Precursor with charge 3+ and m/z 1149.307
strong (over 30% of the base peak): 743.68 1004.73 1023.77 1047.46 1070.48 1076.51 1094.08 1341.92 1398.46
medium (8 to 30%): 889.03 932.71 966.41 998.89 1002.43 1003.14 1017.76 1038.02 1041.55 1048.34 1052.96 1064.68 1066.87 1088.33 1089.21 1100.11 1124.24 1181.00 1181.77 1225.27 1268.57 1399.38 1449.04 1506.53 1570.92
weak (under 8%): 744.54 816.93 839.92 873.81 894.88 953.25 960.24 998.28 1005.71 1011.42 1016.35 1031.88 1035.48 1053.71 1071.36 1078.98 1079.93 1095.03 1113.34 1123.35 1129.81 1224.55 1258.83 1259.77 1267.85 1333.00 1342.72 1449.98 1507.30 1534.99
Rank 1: (tmt)-LK(tmt)PAFIK(tmt)PYGTVTAANSSFLTDGASAM [weak]
Measured neutral mass: 3444.899 Da
Assignments:
b7 2+ 743.68
b9 2+ +PY 873.81
b12 2+ +GTV 1002.43
b13 2+ +T 1052.96
b14 2+ +A 1088.33
b16 2+ +AN 1181.00
b18 2+ +SS 1267.85
b22 3+ 1004.73

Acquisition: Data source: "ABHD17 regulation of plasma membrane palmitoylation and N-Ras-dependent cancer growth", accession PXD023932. The sample comes from Homo sapiens. Conditions of this sample: strain: OCI-AML3; material: cells. Protease used: trypsin. Precursor fragmentation: CID. The fragment scans are low resolution (about ±0.5 m/z).